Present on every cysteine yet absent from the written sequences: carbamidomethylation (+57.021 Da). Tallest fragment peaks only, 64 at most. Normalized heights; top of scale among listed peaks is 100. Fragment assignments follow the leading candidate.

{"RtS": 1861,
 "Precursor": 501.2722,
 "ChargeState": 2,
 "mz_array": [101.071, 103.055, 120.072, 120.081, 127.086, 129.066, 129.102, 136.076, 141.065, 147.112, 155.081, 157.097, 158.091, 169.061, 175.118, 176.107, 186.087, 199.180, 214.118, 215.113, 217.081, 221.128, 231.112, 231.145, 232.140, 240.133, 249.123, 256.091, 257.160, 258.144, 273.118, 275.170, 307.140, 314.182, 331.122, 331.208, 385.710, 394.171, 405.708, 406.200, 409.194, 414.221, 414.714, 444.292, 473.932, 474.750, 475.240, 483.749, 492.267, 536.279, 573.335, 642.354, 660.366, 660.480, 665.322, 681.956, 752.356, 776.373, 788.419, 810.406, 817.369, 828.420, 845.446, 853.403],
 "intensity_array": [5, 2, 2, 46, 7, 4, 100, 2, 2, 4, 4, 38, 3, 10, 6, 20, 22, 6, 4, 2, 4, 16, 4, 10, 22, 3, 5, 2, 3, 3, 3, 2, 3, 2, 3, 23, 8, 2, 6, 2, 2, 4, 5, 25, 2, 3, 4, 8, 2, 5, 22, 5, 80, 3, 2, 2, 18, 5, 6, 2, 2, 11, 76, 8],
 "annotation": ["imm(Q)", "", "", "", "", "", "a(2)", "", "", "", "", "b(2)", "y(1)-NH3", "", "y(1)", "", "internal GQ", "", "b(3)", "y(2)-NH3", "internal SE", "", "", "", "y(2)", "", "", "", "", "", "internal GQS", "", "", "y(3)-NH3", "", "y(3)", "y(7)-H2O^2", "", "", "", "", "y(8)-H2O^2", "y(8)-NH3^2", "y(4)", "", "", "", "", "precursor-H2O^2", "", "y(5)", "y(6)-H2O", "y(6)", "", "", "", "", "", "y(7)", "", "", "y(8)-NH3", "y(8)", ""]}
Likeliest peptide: GVGQSEIVGR (prob. 0.99)
Monoisotopic mass: 1000.5302 Da
Intensity explained: 66%
Cleavages seen: 8 of 9
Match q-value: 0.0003
Species: Marchantia polymorpha

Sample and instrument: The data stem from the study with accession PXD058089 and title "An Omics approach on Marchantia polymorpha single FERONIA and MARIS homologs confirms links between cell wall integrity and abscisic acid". Species of origin: Marchantia polymorpha. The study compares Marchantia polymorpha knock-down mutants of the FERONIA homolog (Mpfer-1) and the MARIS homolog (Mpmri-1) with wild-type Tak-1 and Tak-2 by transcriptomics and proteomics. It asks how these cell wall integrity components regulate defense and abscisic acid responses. Conditions of this sample: run type: fraction series; material: thallus with rhizoids; pooled conditions: Tak-1, Tak-2, Mpfer-1, Mpmri-1; extract: strong cation exchange fractionation; fraction: SCX fraction 5. Peptides were generated by digestion with trypsin. Recorded with HCD fragmentation (instrument: Q Exactive Plus).